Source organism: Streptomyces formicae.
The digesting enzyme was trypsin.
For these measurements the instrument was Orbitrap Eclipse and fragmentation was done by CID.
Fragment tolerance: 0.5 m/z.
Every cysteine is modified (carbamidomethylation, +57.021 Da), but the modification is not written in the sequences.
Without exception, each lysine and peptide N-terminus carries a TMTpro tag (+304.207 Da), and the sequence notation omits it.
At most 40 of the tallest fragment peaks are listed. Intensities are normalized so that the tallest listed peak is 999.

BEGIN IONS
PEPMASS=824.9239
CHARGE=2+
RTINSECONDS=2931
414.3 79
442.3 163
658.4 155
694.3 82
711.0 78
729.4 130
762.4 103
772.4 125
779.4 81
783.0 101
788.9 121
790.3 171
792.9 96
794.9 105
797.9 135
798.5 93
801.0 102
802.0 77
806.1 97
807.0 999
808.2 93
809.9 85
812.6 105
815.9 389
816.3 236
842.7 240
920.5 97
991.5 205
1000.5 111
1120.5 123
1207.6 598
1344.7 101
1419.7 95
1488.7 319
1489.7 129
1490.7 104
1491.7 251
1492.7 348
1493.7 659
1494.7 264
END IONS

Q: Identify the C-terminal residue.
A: R, that is, arginine.

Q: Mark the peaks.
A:
  762.4 y(6)
  920.5 y(8)
  991.5 y(9)
  1120.5 y(10)
  1207.6 y(11)
  442.3 b(1)
  658.4 b(3)
  729.4 b(4)
  1000.5 b(7)
  694.3 b(10)++
  798.5 b(5)-H2O
  414.3 a(1)
  815.9 p-H2O++

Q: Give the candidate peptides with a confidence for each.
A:
1) HSEASALCNLSR (99%)

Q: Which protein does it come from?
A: OmpR/PhoB-type domain-containing protein (KY5_3514, A0A291QA76), residues 819 to 830.

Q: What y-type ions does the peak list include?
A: y6, y8, y9, y10 and y11.